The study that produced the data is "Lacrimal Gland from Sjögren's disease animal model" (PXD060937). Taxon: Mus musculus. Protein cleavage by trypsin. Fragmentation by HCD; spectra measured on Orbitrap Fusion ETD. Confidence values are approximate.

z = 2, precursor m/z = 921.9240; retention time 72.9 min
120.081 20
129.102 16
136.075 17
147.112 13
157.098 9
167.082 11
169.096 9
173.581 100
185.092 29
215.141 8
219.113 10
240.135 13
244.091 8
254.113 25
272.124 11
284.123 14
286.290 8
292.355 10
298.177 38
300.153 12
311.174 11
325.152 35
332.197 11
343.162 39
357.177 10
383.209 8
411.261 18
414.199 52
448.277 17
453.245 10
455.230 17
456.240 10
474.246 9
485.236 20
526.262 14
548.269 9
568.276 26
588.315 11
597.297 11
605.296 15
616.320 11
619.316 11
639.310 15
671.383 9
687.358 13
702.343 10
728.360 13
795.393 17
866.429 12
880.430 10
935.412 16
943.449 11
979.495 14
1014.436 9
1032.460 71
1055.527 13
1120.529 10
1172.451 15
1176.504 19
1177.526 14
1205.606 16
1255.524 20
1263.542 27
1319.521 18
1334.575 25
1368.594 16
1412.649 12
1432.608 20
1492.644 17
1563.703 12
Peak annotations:
147.112,y1 +K
1172.451,y10
1319.521,y11 +F
1432.608,y12 +I
185.092,b2 +SP
298.177,b3 +L
411.261,b4 +I
129.102,y1-H2O
1368.594,y12-CH4SO
167.082,b2-H2O
157.098,a2
120.081,immonium F
Best match: SPLIIFSDC[Methylthio]NM[Oxidation]ENAVK [0.90]
Source protein: 4-trimethylaminobutyraldehyde dehydrogenase (Aldh9a1, Q9JLJ2)